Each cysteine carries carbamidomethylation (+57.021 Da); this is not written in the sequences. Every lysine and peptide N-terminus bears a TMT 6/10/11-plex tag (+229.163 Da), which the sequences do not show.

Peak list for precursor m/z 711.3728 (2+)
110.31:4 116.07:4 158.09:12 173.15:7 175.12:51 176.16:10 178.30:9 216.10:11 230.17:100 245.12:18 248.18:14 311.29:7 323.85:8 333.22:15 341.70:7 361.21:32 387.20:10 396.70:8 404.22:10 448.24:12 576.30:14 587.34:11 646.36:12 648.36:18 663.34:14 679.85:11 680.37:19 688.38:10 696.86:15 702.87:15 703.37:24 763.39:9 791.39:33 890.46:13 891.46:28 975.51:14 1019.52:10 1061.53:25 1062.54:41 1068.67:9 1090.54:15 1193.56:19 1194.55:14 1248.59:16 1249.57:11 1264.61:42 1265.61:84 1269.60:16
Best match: MSQSQVQAASR
Posterior probability: 99%
Modified residues: only the fixed ones | Mass error: +1.1 ppm | Share of listed intensity explained: 42% | Cleavages seen: 8 of 10 | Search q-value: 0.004 | From protein: Chromobox protein homolog 2 (Cbx2, P30658) | Protein positions: 263-273
What each peak is: 230.17 [cleaved tag], 175.12 [y1], 791.39 [b5], 361.21 [b1], 1061.53 [y10], 245.12 [y2-NH3], 702.87 [precursor-NH3²⁺], 333.22 [a1], 663.34 [b4], 576.30 [b3], 890.46 [b6], 158.09 [y1-NH3], 448.24 [b2], 404.22 [y4], 387.20 [y4-NH3], 763.39 [a5]

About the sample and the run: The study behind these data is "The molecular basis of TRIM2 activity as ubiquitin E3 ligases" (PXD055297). Species in the dataset: Homo sapiens and Mus musculus. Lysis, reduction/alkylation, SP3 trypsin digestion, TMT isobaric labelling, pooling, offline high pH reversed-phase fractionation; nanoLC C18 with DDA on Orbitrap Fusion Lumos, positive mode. Recorded for this sample: method: TMT isobaric labelling, high pH reversed-phase fractionation, nanoLC-MS/MS DDA; fraction: fraction 7. Digestion enzyme: trypsin. MS2 fragmentation method: HCD.